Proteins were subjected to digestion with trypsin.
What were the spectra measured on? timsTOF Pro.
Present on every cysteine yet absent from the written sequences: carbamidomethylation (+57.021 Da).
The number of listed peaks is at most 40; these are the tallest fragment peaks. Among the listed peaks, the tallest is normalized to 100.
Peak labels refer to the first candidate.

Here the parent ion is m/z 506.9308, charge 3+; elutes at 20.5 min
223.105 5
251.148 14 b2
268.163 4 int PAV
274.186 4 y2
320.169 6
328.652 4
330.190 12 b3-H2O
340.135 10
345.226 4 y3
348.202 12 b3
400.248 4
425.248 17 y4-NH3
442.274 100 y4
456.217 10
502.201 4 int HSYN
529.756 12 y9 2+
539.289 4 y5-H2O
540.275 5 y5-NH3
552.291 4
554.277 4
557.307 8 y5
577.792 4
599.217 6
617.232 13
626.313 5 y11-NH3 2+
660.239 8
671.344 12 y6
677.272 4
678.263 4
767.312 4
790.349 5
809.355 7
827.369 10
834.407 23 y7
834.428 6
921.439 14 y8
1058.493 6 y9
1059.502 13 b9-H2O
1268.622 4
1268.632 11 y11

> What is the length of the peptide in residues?
The peptide has 13 residues.

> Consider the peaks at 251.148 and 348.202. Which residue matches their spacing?
Difference 97.054, in line with proline (P) (residue mass 97.053).

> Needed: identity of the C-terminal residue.
The residue is arginine (R).

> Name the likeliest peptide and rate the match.
LHPLHSYNDPAVR, probability 0.99

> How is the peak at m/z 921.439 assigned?
That peak, m/z 921.439, is y8: the last 8 residues (SYNDPAVR), charge 1+.

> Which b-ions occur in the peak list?
b2 and b3.